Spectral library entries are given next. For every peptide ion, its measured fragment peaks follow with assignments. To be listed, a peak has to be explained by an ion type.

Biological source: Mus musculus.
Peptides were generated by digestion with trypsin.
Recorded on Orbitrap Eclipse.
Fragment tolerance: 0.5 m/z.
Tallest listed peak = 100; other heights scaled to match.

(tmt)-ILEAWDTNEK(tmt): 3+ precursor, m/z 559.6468
343.30 : 30 "b1"
376.29 : 60 "y1"
377.31 : 17 "y1 isotope"
456.44 : 24 "b2"
487.33 : 13 "y2-H2O"
505.34 : 43 "y2"
506.41 : 7 "y2 isotope"
557.43 : 11 "a3"
585.39 : 86 "b3"
586.44 : 20 "b3 isotope"
602.41 : 19 "y8-H2O++ or y3-NH3"
619.41 : 35 "y3"
628.46 : 11 "a4"
656.45 : 100 "b4"
657.63 : 23 "b4 isotope"
703.38 : 10 "y4-NH3"
720.45 : 18 "y4"
721.42 : 6 "y4 isotope"
817.48 : 10 "y5-H2O"
818.43 : 14 "y5-NH3"
835.41 : 10 "y5"
836.48 : 6 "y5 isotope"
842.50 : 12 "b5"
957.52 : 30 "b6"
958.50 : 13 "b6 isotope"
1058.61 : 3 "b7"
Certainty: 0.99

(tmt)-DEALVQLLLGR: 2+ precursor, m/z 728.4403
214.14 : 5 "y2-H2O"
215.12 : 13 "y2-NH3"
232.12 : 14 "y2"
328.21 : 21 "y3-NH3"
345.20 : 57 "y3 or b1"
441.19 : 6 "y4-NH3"
446.25 : 16 "a2"
458.29 : 15 "y4"
474.20 : 47 "b2"
517.28 : 6 "a3"
545.24 : 51 "b3"
571.46 : 11 "y5"
630.40 : 12 "a4"
658.28 : 89 "b4"
699.44 : 22 "y6"
719.48 : 17 "prec-H2O++"
757.45 : 65 "b5"
758.44 : 7 "b5 isotope"
798.50 : 28 "y7"
885.44 : 100 "b6"
886.40 : 20 "b6 isotope"
911.64 : 23 "y8"
970.64 : 6 "a7"
982.68 : 43 "y9"
983.69 : 5 "y9 isotope"
998.63 : 51 "b7"
999.66 : 8 "b7 isotope"
1111.69 : 92 "y10"
1224.71 : 4 "b9"
1281.74 : 10 "b10"
Certainty: 0.99

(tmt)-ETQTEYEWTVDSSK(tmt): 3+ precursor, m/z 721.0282
376.27 : 62 "y1"
377.25 : 12 "y1 isotope"
463.22 : 36 "y2"
550.35 : 50 "y3"
665.33 : 65 "y4"
689.32 : 33 "b4"
699.58 : 100 "b9++"
764.46 : 31 "y5"
790.43 : 11 "a5"
800.48 : 8 "b5-H2O"
818.40 : 78 "b5"
819.49 : 24 "b5 isotope"
865.44 : 21 "y6"
866.46 : 9 "y6 isotope"
953.48 : 9 "a6"
981.51 : 34 "b6"
982.44 : 14 "b6 isotope"
1110.49 : 63 "b7"
1111.44 : 28 "b7 isotope"
Certainty: 0.99

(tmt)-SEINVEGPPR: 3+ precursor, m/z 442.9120
255.17 : 10 "y2-NH3"
272.18 : 16 "y2"
317.23 : 12 "b1"
352.20 : 16 "y3-NH3"
369.19 : 15 "y3"
409.22 : 8 "y4-NH3"
418.26 : 19 "a2"
426.22 : 93 "y4"
427.18 : 19 "y4 isotope"
446.25 : 100 "b2"
447.26 : 16 "b2 isotope"
531.33 : 14 "a3"
537.30 : 13 "y5-H2O"
541.30 : 4 "b3-H2O"
555.24 : 43 "y5"
556.34 : 9 "y5 isotope"
559.33 : 49 "b3"
560.35 : 7 "b3 isotope"
645.38 : 13 "a4"
654.26 : 7 "y6"
673.40 : 80 "b4"
674.51 : 21 "b4 isotope"
772.36 : 6 "b5"
773.33 : 3 "b5 isotope"
Certainty: 0.99